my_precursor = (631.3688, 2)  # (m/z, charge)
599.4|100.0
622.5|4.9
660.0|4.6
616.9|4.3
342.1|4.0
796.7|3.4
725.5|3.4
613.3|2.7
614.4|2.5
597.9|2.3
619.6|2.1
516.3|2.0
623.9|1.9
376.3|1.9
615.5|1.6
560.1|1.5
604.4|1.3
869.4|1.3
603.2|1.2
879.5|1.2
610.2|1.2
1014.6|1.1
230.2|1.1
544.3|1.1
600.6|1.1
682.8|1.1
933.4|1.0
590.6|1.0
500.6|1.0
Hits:
1. [TMT6plex]-VQM[Oxidation]LWALR - good, 90%
Formula: C55[13C]4H97N14[15N]O13S | Intensity explained: 6% | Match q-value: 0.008 | Protein: D-2-hydroxyglutarate dehydrogenase, mitochondrial (D2hgdh, Q8CIM3) | Position in protein: 393-400 | Species: Mus musculus | Residues whose order the peaks leave open: V1-R8
Marked peaks: 342.1 (y3-17), 622.5 (precursor-18^2+)

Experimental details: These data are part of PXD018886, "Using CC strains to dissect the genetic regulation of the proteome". Derived from Mus musculus. Recorded for this sample: material: liver; strain: Collaborative Cross inbred strains (mixed); mixed: 10 Collaborative Cross mice of both sexes plus pooled reference channel. Digestion: trypsin. Recorded with CID fragmentation (instrument: Orbitrap Fusion Lumos). Fragment tolerance: 0.5 m/z.